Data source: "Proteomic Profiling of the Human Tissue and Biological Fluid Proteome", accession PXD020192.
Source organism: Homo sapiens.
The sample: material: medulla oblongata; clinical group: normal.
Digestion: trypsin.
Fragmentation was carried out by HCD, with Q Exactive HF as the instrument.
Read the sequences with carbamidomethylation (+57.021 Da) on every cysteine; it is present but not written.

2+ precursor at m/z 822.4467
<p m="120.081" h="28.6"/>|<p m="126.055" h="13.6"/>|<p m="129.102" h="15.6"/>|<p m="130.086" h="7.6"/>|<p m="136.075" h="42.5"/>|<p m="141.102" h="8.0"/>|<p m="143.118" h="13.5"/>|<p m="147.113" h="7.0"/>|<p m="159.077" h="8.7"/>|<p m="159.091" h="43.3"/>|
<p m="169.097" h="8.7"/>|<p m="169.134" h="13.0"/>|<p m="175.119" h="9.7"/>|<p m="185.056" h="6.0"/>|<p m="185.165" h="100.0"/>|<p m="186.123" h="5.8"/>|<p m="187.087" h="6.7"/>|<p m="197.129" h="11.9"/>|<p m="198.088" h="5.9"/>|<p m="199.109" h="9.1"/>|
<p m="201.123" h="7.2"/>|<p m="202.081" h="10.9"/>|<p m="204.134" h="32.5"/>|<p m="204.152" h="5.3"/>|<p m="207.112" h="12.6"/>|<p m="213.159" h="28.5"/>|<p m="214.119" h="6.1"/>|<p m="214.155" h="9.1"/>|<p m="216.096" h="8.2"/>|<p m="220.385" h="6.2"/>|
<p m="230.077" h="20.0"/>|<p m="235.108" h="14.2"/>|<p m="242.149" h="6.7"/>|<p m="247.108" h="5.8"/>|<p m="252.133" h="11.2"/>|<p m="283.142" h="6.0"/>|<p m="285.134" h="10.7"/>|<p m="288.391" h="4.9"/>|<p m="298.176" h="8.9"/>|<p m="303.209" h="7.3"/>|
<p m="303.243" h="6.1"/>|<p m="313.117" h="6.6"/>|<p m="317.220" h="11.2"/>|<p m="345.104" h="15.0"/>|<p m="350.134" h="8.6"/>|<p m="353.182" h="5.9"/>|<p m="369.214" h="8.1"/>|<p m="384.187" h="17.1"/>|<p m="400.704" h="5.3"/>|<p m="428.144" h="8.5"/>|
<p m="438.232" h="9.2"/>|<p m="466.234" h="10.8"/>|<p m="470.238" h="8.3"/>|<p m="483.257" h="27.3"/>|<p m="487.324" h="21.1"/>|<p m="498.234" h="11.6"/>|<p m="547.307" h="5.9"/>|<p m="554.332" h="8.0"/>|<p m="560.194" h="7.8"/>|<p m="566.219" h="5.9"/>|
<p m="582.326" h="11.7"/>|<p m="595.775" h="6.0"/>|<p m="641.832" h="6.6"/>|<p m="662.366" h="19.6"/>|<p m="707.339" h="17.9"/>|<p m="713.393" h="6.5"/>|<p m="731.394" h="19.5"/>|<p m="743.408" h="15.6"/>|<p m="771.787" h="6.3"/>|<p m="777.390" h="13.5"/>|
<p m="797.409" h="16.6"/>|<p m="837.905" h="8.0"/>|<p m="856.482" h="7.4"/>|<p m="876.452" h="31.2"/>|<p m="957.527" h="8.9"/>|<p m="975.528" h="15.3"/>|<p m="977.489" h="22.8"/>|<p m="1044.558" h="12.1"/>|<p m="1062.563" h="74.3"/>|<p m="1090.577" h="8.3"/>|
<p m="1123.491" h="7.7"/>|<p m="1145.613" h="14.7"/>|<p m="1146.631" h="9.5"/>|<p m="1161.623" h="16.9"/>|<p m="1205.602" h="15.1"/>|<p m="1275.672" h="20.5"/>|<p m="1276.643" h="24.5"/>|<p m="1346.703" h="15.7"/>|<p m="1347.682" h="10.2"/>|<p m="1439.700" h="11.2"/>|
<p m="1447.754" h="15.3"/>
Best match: VPTANVSVVDLTCRL (prob. 99%)
PTMs: only the fixed ones; Formula: C70H122N20O23S; Matched intensity: 28%; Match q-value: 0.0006; Protein: Glyceraldehyde-3-phosphate dehydrogenase (GAPDH, P04406); Protein positions: 235-249; Species: Homo sapiens; Residues the ladder does not order: V1-P2, L11-L15
Ions assigned:
169.134,a2
197.129,b2
298.176,b3
369.214,b4
384.187,internal PTAN
466.234,b5-NH3
483.257,b5
554.332,a6
582.326,b6
662.366,y5
777.390,y6
876.452,y7
957.527,y8-H2O
975.528,y8
1044.558,y9-H2O
1062.563,y9
1161.623,y10
1275.672,y11
1346.703,y12
1447.754,y13